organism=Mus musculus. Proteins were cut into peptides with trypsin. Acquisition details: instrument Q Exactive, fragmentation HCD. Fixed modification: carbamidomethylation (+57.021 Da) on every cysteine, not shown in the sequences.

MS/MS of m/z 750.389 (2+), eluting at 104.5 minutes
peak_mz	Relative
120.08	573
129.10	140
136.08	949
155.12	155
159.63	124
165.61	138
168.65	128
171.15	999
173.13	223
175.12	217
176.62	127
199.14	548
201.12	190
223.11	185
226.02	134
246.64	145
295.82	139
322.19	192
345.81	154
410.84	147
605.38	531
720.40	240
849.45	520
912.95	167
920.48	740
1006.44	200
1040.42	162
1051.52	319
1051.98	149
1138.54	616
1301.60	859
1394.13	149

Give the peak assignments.
175.12 y1; 322.19 y2; 605.38 y5; 720.40 y6; 849.45 y7; 920.48 y8; 1051.52 y9; 1138.54 y10; 199.14 b2; 171.15 a2; 120.08 imm(F); 136.08 imm(Y)

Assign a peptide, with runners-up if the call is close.
VVYSMAEDGLLFR, high, 90%